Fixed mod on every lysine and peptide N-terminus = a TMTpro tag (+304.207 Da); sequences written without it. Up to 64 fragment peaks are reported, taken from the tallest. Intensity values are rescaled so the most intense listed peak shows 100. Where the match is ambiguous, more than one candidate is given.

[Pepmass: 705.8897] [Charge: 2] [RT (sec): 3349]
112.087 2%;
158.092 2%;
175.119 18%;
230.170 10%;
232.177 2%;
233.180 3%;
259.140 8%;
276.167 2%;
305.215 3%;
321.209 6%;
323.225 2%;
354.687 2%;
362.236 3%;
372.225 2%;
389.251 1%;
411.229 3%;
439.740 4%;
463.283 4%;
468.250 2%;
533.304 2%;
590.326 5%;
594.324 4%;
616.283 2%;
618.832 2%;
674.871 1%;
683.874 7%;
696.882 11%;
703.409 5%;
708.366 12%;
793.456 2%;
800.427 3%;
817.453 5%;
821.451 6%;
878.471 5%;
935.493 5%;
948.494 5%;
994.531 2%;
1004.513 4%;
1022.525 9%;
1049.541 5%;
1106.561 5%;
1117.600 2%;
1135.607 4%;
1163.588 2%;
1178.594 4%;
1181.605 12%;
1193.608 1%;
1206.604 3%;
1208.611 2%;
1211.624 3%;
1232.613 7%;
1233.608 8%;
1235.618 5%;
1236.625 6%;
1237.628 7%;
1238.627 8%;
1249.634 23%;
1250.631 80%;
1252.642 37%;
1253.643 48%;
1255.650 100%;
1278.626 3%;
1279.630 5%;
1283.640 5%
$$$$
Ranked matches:
* GTMNLGGSLTR (99%)
Formula: C52[13C]7H104N16[15N]2O19S; Theoretical neutral mass: 1409.7621 Da; Precursor mass error: +1.9 ppm; Intensity explained: 25%; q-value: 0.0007; Source protein: F-actin-capping protein subunit beta (CAPZB, P47756); Protein positions: 185-195
Peaks accounted for: 112.087 Imm-R-NH3, 158.092 y1-NH3, 175.119 y1, 259.140 y2-NH3, 276.167 y2, 305.215 cleaved tag, 362.236 b1, 372.225 y3-NH3, 389.251 y3, 463.283 b2, 533.304 y5, 590.326 y6, 594.324 b3, 696.882 precursor-H2O^2+, 703.409 y7, 708.366 b4, 793.456 a5, 800.427 y8-NH3, 817.453 y8, 821.451 b5, 878.471 b6, 935.493 b7, 948.494 y9, 994.531 a8, 1004.513 b8-H2O, 1022.525 b8, 1049.541 y10, 1117.600 b9-H2O, 1135.607 b9

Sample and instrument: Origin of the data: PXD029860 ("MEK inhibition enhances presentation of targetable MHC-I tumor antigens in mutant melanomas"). Sample source (organism): Homo sapiens. The sample: strain: SK-MEL-28; material: melanoma cells. Proteins were digested with trypsin. The instrument was Orbitrap Exploris 480, and the fragmentation method was HCD.